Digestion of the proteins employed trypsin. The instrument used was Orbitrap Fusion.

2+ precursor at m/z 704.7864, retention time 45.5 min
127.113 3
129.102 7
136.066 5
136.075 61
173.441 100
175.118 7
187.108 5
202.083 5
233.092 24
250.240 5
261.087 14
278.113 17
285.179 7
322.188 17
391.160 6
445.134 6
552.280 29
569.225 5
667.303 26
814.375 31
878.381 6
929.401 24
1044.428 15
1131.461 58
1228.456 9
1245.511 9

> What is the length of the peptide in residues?
11 amino acid residues.

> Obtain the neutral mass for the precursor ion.
With 1.00728 as the proton mass, (m/z − 1.00728) × 2 = 1407.558 Da.

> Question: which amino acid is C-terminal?
Arginine, i.e. R.

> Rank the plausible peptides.
YNSDDFDTEFR
How sure: near certain
Competing matches: -

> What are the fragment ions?
y(1)+	175.118
y(2)+	322.188
y(4)+	552.280
y(5)+	667.303
y(6)+	814.375
y(7)+	929.401
y(8)+	1044.428
y(9)+	1131.461
y(10)+	1245.511
b(2)+	278.113
b(2)-NH3+	261.087
internal-NS	202.083
immonium Y	136.075

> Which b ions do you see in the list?
b2.

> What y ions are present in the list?
y1, y2, y4, y5, y6, y7, y8, y9 and y10.

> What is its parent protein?
Eukaryotic translation initiation factor 3 subunit B (PRT1, P06103), residues 166 to 176.

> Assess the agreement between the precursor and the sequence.
Referenced to the computed m/z of 704.7862, the error is +0.3 ppm.